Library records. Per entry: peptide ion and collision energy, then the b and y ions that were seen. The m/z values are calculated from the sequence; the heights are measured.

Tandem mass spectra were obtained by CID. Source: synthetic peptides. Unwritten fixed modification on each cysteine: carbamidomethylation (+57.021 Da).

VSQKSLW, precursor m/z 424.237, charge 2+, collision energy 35
187.108;38 <b2>
205.097;54 <y1>
315.166;3 <b3>
318.181;7 <y2>
322.192;8 <b6^2+>
331.187;17 <y5^2+>
374.703;20 <y6^2+>
405.213;7 <y3>
443.261;3 <b4>
530.293;6 <b5>
533.308;27 <y4>
643.377;90 <b6>
661.367;100 <y5>
748.399;49 <y6>

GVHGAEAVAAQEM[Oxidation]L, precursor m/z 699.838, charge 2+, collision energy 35
279.137;14 <y2>
294.156;1 <b3>
351.178;1 <b4>
361.185;1 <b8^2+>
408.180;15 <y3>
422.215;5 <b5>
432.222;2 <b10^2+>
496.251;2 <b11^2+>
536.238;26 <y4>
551.257;14 <b6>
560.773;13 <b12^2+>
607.276;46 <y5>
622.294;21 <b7>
634.290;55 <b13^2+>
671.327;7 <y13^2+>
678.313;84 <y6>
721.363;100 <b8>
777.381;11 <y7>
792.400;65 <b9>
848.418;9 <y8>
863.437;64 <b10>
977.461;4 <y9>
991.496;46 <b11>
1048.498;2 <y10>
1105.519;2 <y11>
1120.538;37 <b12>

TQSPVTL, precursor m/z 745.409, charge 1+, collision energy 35
230.114;2 <b2>
233.150;5 <y2>
317.146;4 <b3>
414.198;2 <b4>
429.271;100 <y4>
513.267;32 <b5>
516.303;91 <y5>
614.314;50 <b6>
644.361;1 <y6>

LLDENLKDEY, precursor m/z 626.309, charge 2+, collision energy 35
182.081;7 <y1>
227.175;18 <b2>
311.124;2 <y2>
342.202;12 <b3>
426.151;5 <y3>
471.245;13 <b4>
513.225;5 <y8^2+>
535.772;53 <b9^2+>
554.246;34 <y4>
569.767;6 <y9^2+>
585.288;10 <b5>
667.330;15 <y5>
698.372;18 <b6>
781.373;21 <y6>
826.467;11 <b7>
910.415;15 <y7>
941.494;14 <b8>
1025.442;100 <y8>
1070.536;64 <b9>
1138.526;6 <y9>

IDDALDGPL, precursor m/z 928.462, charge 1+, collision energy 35
286.176;3 <y3>
344.145;3 <b3>
401.203;8 <y4>
415.182;21 <b4>
514.287;13 <y5>
528.266;20 <b5>
585.324;13 <y6>
643.293;60 <b6>
700.351;61 <y7>
797.368;100 <b8>
815.378;19 <y8>

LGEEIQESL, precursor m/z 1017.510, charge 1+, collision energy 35
300.155;2 <b3>
348.177;2 <y3>
429.198;25 <b4>
476.235;24 <y4>
542.282;19 <b5>
589.319;12 <y5>
670.341;52 <b6>
718.362;4 <y6>
799.383;100 <b7>
847.404;3 <y7>
886.415;90 <b8>
904.426;5 <y8>

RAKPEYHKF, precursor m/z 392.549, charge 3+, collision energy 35
166.086;21 <y1>
227.150;2 <b4^2+>
291.672;2 <b5^2+>
294.181;15 <y2>
297.655;6 <y4^2+>
356.240;15 <b3>
373.203;6 <b6^2+>
410.703;10 <y6^2+>
431.240;4 <y3>
441.733;100 <b7^2+>
505.780;96 <b8^2+>
582.336;6 <b5>
594.303;6 <y4>
745.399;2 <b6>
882.458;4 <b7>

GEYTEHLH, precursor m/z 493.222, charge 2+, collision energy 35
156.077;8 <y1>
187.071;15 <b2>
269.161;5 <y2>
318.659;1 <y5^2+>
350.135;8 <b3>
400.190;100 <y6^2+>
406.220;18 <y3>
415.688;5 <b7^2+>
451.182;7 <b4>
464.712;5 <y7^2+>
535.262;19 <y4>
580.225;2 <b5>
636.310;45 <y5>
717.284;4 <b6>
799.373;42 <y6>
830.368;13 <b7>